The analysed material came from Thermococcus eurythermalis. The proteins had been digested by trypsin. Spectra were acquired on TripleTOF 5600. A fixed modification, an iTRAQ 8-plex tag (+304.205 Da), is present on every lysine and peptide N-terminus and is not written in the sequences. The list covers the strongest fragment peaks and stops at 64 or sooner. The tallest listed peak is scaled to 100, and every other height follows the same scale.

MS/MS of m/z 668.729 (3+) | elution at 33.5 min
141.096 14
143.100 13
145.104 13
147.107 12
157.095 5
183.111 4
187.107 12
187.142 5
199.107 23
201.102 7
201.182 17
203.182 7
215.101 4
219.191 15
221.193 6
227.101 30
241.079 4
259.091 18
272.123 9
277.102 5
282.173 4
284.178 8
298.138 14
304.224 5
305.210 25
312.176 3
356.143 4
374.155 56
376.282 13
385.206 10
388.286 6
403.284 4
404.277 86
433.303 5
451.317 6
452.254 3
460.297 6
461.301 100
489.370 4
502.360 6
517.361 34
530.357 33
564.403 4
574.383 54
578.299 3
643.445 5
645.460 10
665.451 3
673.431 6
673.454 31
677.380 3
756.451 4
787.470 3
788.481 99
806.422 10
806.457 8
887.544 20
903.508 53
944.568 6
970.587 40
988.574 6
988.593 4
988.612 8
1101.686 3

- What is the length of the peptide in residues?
  Residues: 13.

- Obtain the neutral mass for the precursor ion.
  (m/z − 1.00728) × 3 = 2003.165 Da.

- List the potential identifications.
  VLGVDVTLPKPEE
ID confidence: 99%

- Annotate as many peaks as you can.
    277.102 y2
  374.155 y3
  806.457 y4
  903.508 y5
  452.254 y5^2
  404.277 b1
  517.361 b2
  574.383 b3
  673.454 b4
  788.481 b5
  887.544 b6
  988.593 b7
  1101.686 b8
  259.091 y2-18
  356.143 y3-18
  970.587 b7-18
  376.282 a1
  489.370 a2
  645.460 a4
  157.095 int GV
  187.107 int VD-28
  199.107 int PE-28
  215.101 int VD
  227.101 int PE
  272.123 int GVD
  385.206 int LGVD
  502.360 int PK-28
  530.357 int PK
  643.445 int LPK
  756.451 int PKPE
  305.210 intact tag

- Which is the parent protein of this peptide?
  Pyruvate ferredoxin oxidoreductase (TEU_01655, A0A097QRN9), residues 319 to 331.

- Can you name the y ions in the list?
  y2, y3, y4 and y5.

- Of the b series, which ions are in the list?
  b1, b2, b3, b4, b5, b6, b7 and b8.